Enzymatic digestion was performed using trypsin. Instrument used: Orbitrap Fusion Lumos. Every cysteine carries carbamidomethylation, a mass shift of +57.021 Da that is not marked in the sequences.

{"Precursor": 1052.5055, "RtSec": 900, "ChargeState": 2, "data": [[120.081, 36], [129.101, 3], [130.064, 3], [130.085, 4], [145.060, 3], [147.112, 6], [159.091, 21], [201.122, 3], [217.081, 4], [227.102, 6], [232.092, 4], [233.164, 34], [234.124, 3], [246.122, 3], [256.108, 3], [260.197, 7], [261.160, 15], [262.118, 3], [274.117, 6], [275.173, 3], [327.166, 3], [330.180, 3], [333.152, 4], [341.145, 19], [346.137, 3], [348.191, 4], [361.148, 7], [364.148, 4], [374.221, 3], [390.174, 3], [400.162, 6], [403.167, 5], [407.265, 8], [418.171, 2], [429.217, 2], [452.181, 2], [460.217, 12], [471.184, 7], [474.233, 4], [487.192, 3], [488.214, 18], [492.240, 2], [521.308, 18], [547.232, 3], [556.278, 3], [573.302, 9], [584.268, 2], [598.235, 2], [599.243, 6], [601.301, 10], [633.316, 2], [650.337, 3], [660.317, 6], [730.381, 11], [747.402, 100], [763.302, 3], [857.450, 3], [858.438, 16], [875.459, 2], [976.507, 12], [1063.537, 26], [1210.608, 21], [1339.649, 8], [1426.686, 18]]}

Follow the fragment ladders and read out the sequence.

The precursor at m/z 1052.5055 with charge 2+ has a neutral mass of 2102.996 Da.

y series, read from the C-terminus, beginning at water plus a proton (19.018):
y1 147.112: +128.094 = K
y2 260.197: +113.085 = L/I
y3 407.265: +147.068 = F
y4 521.308: +114.043 = N
y6 747.402: +226.094 = a gap (could be E + P, in either order)
y7 875.459: +128.057 = Q
y8 976.507: +101.048 = T
y9 1063.537: +87.030 = S
y10 1210.608: +147.071 = F
y11 1339.649: +129.041 = E
y12 1426.686: +87.037 = S
MH+ - last y ion: 677.32 = an unread stretch

b series, N-terminal residue first, counted from a proton (1.007):
b2 261.160: +260.153 = a gap (could be F + L/I, in either order)
b3 348.191: +87.031 = S
b5 492.240: +144.049 = a gap (could be G + S, in either order)

b 492.240 plus y 1426.686 differs from the neutral mass plus two protons by 186.09 = W

Putting the steps together: [260.153]S[144.049]WSEFSTQ[226.094]NFLK. This is not a full sequence. Any L could be I.

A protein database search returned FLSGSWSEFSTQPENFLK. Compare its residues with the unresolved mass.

FL accounts for the 260.153 gap (calc. 260.152).
GS accounts for the 144.049 gap (calc. 144.053).
PE accounts for the 226.094 gap (calc. 226.095).
The peptide's calculated mass is 2102.995 Da.

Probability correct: 0.99
Fragment annotation: 147.112 = y1; 260.197 = y2; 407.265 = y3; 521.308 = y4; 747.402 = y6; 875.459 = y7; 976.507 = y8; 1063.537 = y9; 1210.608 = y10; 1339.649 = y11; 1426.686 = y12; 261.160 = b2; 348.191 = b3; 492.240 = b5; 129.101 = y1-H2O; 130.085 = y1-NH3; 730.381 = y6-NH3; 857.450 = y7-H2O; 858.438 = y7-NH3; 330.180 = b3-H2O; 474.233 = b5-H2O; 660.317 = b6-H2O; 233.164 = a2; 145.060 = int(SG); 201.122 = int(LS); 217.081 = int(SE); 227.102 = int(PE); 232.092 = int(SGS); 234.124 = int(NF-CO); 246.122 = int(SW-CO); 256.108 = int(SW-H2O); 262.118 = int(NF); 274.117 = int(SW); 327.166 = int(TQP); 341.145 = int(PEN); 346.137 = int(SEF-H2O); 361.148 = int(SWS); 364.148 = int(SEF); 418.171 = int(SGSW); 488.214 = int(PENF); 601.301 = int(PENFL); 120.081 = immonium F; 159.091 = immonium W